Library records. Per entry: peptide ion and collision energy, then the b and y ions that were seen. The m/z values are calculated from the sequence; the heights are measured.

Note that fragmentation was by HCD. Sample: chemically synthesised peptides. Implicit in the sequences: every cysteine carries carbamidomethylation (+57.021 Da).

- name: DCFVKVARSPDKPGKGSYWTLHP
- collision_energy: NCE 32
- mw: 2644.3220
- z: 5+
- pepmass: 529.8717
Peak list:
116.071;100 [y1]
467.261;47 [y4]
276.065;41 [b2]
638.311;27 [b11²⁺]
665.004;24 [b18³⁺]
253.130;23 [y2]
423.133;20 [b3]
653.341;17 [y5]
621.817;15 [y11²⁺]
666.018;12 [y18³⁺]
366.214;12 [y3]
702.359;11 [b12²⁺]
573.291;9 [y10²⁺]
760.713;9 [b20³⁺]
580.798;8 [b10²⁺]
532.271;6 [b9²⁺]
610.649;5 [b17³⁺]
414.880;5 [y11³⁺]
727.030;5 [b19³⁺]
708.716;5 [y19³⁺]
488.755;4 [b8²⁺]
609.316;4 [y16³⁺]
327.174;3 [y5²⁺]
457.579;3 [y12³⁺]
562.631;3 [b15³⁺]
234.134;3 [y4²⁺]

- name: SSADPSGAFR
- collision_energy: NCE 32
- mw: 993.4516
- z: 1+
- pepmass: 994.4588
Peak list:
634.331;100 [y6]
175.119;5 [y1]
673.279;2 [b8]
361.135;1 [b4]
450.246;1 [y4]
393.224;1 [y3]
322.187;1 [y2]
458.188;1 [b5]

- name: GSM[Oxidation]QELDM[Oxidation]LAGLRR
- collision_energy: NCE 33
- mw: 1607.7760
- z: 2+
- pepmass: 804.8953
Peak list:
175.119;100 [y1]
416.745;89 [y7²⁺]
832.482;57 [y7]
549.197;20 [b5]
572.363;19 [y5]
530.800;18 [y9²⁺]
777.308;18 [b7]
420.155;12 [b4]
331.220;11 [y2]

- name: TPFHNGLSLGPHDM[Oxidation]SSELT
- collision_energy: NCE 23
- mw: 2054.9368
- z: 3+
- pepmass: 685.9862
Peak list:
912.404;100 [b17²⁺]
968.947;48 [b18²⁺]
120.066;20 [y1]
233.150;11 [y2]
847.883;7 [b16²⁺]
804.367;7 [b15²⁺]
760.851;2 [b14²⁺]
597.278;1 [b5]
484.253;1 [b9²⁺]
967.500;1 [b9]
767.383;1 [b7]
512.764;1 [b10²⁺]
854.416;1 [b8]
687.333;1 [b13²⁺]
483.235;1 [b4]
1024.521;1 [b10]
362.192;1 [y3]
654.299;1 [b6]
427.711;1 [b8²⁺]

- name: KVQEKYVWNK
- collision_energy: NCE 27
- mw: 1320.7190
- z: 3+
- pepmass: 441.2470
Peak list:
597.319;100 [y9²⁺]
447.235;74 [y3]
546.303;70 [y4]
709.367;52 [y5]
613.367;30 [b5]
547.785;27 [y8²⁺]
261.156;25 [y2]
147.113;24 [y1]
355.187;17 [y5²⁺]
966.504;14 [y7]
485.272;14 [b4]
388.719;14 [b6²⁺]
438.253;13 [b7²⁺]
588.314;11 [b9²⁺]
419.235;9 [y6²⁺]
356.229;8 [b3]
531.293;7 [b8²⁺]
837.462;5 [y6]
776.430;5 [b6]
875.499;5 [b7]
228.171;4 [b2]
273.655;4 [y4²⁺]
483.756;4 [y7²⁺]
307.187;2 [b5²⁺]

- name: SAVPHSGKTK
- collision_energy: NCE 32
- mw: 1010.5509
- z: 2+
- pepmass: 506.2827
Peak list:
754.421;100 [y7]
377.714;100 [y7²⁺]
159.076;30 [b2]
520.309;24 [y5]
329.188;19 [y6²⁺]
258.145;15 [b3]
657.368;14 [y6]
147.113;13 [y1]
427.248;9 [y8²⁺]
248.160;5 [y2]
433.277;4 [y4]
853.489;3 [y8]
764.405;3 [b8]
636.310;2 [b7]